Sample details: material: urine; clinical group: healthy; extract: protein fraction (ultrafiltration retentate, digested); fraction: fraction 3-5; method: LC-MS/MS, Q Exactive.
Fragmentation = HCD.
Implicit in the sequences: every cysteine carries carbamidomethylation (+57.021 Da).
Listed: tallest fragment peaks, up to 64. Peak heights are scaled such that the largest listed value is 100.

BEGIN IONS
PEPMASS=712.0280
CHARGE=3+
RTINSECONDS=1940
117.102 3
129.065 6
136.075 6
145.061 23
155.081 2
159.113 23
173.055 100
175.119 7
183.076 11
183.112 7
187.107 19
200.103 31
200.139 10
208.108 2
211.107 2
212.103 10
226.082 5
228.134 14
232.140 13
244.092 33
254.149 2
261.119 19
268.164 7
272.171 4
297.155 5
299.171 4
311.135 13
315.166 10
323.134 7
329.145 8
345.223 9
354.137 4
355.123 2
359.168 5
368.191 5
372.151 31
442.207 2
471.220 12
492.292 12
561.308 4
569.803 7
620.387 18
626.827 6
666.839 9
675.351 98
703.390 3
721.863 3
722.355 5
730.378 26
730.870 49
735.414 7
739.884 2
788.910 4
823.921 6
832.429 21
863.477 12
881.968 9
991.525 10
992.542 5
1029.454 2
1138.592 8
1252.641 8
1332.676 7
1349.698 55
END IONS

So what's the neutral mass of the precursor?
2133.062 Da, calculated as (m/z − 1.00728) × 3.

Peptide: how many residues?
Its length is 18 residues.

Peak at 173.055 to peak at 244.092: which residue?
Measured gap 71.037 versus residue mass 71.037: a match to alanine (A).

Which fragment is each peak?
145.061 [a(1)], 159.113 [internal VS-CO], 173.055 [b(1)], 175.119 [y(1)], 187.107 [internal VS], 200.103 [internal AQ], 200.139 [internal QV-CO], 212.103 [internal PN], 226.082 [b(2)-H2O], 228.134 [internal QV], 232.140 [y(2)], 244.092 [b(2)], 297.155 [internal QVS-H2O], 299.171 [internal AQV], 315.166 [internal QVS], 345.223 [y(3)], 354.137 [b(3)-H2O], 355.123 [b(3)-NH3], 359.168 [internal PNF], 372.151 [b(3)], 471.220 [b(4)], 492.292 [y(4)], 569.803 [y(9)++], 620.387 [y(5)], 626.827 [y(10)++], 666.839 [y(11)-NH3++], 675.351 [y(11)++], 730.378 [y(12)-H2O++], 730.870 [y(12)-NH3++], 735.414 [y(6)], 788.910 [y(13)++], 823.921 [y(14)-NH3++], 832.429 [y(14)++], 863.477 [y(7)], 881.968 [y(15)++], 991.525 [y(8)], 1138.592 [y(9)], 1252.641 [y(10)], 1332.676 [y(11)-NH3], 1349.698 [y(11)]

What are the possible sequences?
1. [+43.0058]-EAQVSVQPNFQQDKFLGR | near certain